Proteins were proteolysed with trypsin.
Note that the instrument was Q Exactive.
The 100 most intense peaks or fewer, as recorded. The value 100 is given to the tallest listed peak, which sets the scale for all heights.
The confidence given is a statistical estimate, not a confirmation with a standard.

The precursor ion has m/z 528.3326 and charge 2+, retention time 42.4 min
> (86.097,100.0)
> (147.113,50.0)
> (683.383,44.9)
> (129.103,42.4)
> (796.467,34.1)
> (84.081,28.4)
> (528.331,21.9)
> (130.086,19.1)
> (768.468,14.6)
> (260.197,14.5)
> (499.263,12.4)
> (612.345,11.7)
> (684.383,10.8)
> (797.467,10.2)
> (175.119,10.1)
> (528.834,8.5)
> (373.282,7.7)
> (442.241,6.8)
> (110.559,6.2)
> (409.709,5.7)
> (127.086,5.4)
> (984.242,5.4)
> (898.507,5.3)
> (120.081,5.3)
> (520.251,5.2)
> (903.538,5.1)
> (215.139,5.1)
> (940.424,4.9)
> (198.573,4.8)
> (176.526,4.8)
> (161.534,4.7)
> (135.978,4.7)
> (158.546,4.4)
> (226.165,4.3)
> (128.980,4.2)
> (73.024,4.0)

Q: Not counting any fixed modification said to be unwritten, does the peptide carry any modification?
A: Negative.

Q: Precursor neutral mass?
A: It comes to 1054.651 Da, via (m/z − 1.00728) × 2.

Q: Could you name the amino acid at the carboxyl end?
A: K, lysine.

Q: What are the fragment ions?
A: imm L/I = 86.097; y1 = 147.113; b6 = 683.383; y1-H2O = 129.103; b7 = 796.467; imm K-NH3 = 84.081; precursor^2 = 528.331; y1-NH3 = 130.086; y7-H2O = 768.468; y2 = 260.197; b4 = 499.263; b5 = 612.345; b6 isotope = 684.383; b7 isotope = 797.467; precursor^2 isotope = 528.834; y3 = 373.282

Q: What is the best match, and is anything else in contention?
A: IRNDIALIK
ID confidence: almost certain

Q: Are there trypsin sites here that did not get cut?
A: 1; cleavage was missed after R2.

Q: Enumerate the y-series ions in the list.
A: y1, y2 and y3.